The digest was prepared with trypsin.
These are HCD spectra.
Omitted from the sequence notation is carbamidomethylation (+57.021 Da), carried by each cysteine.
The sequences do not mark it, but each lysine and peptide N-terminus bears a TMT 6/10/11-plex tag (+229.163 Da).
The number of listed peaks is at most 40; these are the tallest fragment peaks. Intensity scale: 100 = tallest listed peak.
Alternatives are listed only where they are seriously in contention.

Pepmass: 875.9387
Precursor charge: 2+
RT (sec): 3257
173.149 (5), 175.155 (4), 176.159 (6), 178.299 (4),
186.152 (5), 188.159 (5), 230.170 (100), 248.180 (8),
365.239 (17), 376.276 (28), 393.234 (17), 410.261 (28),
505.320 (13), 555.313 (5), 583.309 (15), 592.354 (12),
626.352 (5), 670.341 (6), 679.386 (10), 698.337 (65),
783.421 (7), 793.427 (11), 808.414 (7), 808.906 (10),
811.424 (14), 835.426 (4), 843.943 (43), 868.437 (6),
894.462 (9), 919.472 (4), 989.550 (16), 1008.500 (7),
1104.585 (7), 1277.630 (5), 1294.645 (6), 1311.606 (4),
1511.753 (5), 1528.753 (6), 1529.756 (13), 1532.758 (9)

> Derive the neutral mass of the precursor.
First m/z − 1.00728, then × 2: 1749.863 Da.

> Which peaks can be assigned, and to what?
m/z 376.276: y1 +K
m/z 505.320: y2 +E
m/z 592.354: y3 +S
m/z 679.386: y4 +S
m/z 793.427: y5 +N
m/z 393.234: b1 +Y
m/z 583.309: b2 +W[Trp->Kynurenin]
m/z 698.337: b3 +D
m/z 811.424: b4 +L
m/z 989.550: y7-CH4SO
m/z 1294.645: y9-CH4SO
m/z 894.462: b5-CH4SO
m/z 1008.500: b6-CH4SO
m/z 1311.606: b9-CH4SO
m/z 365.239: a1
m/z 555.313: a2
m/z 670.341: a3
m/z 783.421: a4
m/z 843.943: prec-CH4SO²⁺
m/z 230.170: intact tag

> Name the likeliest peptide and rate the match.
YW[Trp->Kynurenin]DLM[Oxidation]NSSEK
Match confidence: fairly confident, 90%
Next best: none

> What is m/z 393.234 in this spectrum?
The peak at m/z 393.234 is the ion b1, which here means the first residue (Y), charge 1+.

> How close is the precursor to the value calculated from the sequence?
The calculated m/z equals 875.9397; accordingly, the error equals -1.2 ppm.

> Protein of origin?
GTP-binding protein 4 (Gtpbp4, Q99ME9, Mus musculus), residues 416 to 425.

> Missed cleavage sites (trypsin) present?
There are none.